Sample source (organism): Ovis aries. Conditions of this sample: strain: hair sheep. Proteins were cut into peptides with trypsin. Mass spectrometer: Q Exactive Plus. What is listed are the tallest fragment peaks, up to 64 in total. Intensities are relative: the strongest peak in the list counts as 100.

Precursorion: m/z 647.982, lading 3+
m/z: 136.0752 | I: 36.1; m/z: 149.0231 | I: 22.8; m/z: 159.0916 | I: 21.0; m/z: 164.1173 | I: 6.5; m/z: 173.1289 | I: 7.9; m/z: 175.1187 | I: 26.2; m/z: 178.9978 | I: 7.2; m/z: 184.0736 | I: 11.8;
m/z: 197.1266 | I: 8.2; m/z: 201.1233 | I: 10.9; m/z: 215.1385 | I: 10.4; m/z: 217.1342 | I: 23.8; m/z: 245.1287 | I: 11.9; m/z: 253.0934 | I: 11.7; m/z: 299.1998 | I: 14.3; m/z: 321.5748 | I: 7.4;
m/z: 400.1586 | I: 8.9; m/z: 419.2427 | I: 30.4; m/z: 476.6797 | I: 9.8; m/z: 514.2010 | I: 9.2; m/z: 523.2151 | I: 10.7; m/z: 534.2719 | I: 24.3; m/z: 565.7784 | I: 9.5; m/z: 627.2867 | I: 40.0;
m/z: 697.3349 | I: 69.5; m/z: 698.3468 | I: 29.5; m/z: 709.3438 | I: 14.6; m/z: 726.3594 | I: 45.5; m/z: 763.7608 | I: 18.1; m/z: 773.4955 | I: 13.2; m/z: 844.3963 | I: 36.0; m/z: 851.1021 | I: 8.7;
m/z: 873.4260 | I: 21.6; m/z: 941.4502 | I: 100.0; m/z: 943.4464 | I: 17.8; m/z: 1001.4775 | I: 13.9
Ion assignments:
175.12	y1
419.24	y3
534.27	y4
697.33	y5
844.40	y6
941.45	y7
627.29	b5
726.36	b6
873.43	b7
1001.48	b8
709.34	b6-NH3
217.13	int(PF-CO)
245.13	int(PF)
253.09	int(HD)
400.16	int(FHD)
514.20	int(NFHD)
523.22	int(PFYD)
136.08	Y immonium
Ranking:
  LNFHDVFQPFYDMIR: 0.99
Molecular formula: C92H128N22O23S; Theoretical neutral mass: 1940.9243 Da; Backbone bonds with an ion: 9 of 14; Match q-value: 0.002; Precursor neutral mass: 1940.924 Da; Order not shown by the fragments: L1-D5, M13-I14